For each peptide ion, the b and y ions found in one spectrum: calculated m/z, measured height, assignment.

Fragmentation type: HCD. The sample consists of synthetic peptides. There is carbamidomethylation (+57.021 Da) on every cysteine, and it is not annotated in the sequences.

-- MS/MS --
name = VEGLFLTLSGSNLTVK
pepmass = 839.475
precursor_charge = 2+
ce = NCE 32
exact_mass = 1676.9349
147.113	37.99 [y1]
229.118	45.00 [b2]
246.181	8.00 [y2]
286.140	93.02 [b3]
347.229	23.00 [y3]
399.224	25.00 [b4]
460.313	6.00 [y4]
546.292	10.00 [b5]
574.356	10.00 [y5]
659.376	4.00 [b6]
661.388	12.00 [y6]
718.409	43.99 [y7]
805.441	77.98 [y8]
918.525	56.98 [y9]
1019.573	100.00 [y10]
1132.657	66.99 [y11]
1279.726	50.98 [y12]
1449.831	12.00 [y14]

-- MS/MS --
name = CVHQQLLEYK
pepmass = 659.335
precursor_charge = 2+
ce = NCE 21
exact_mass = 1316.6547
147.113	16.00 [y1]
260.106	18.99 [b2]
310.176	73.00 [y2]
397.165	30.00 [b3]
439.219	7.00 [y3]
504.750	6.00 [b8 2+]
525.224	15.00 [b4]
529.785	100.00 [y8 2+]
552.303	7.00 [y4]
579.319	5.00 [y9 2+]
653.282	16.00 [b5]
766.366	12.00 [b6]
793.445	17.00 [y6]
879.451	24.00 [b7]
921.504	24.00 [y7]
1008.493	79.98 [b8]
1058.563	29.00 [y8]
1171.556	18.99 [b9]

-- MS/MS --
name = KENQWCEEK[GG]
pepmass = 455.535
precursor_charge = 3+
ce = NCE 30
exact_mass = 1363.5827
186.598	4.00 [b3 2+]
258.145	54.98 [b2]
261.156	100.00 [y1]
343.666	13.00 [b5 2+]
372.188	81.98 [b3]
390.198	22.00 [y2]
423.682	6.00 [b6 2+]
500.246	58.01 [b4]
519.241	11.00 [y3]
679.272	28.00 [y4]
686.326	48.00 [b5]
846.356	8.00 [b6]

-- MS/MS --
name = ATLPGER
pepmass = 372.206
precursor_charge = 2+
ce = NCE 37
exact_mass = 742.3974
173.092	12.00 [b2]
175.119	36.01 [y1]
229.622	23.00 [y4 2+]
304.162	3.00 [y2]
361.183	28.00 [y3]
458.236	100.00 [y4]
571.320	13.00 [y5]
672.367	2.00 [y6]

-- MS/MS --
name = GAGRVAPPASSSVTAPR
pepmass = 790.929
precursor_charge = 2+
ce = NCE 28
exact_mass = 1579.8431
175.119	12.00 [y1]
272.172	28.00 [y2]
342.188	50.00 [b4]
343.209	7.00 [y3]
441.257	9.00 [b5]
512.294	32.01 [b6]
535.285	54.00 [y11 2+]
698.389	8.00 [y14 2+]
777.437	13.00 [b9]
972.511	8.00 [y10]
1069.564	100.00 [y11]
1137.601	8.00 [b13]
1140.601	39.99 [y12]
1238.649	8.00 [b14]
1239.669	38.99 [y13]
1309.686	36.01 [b15]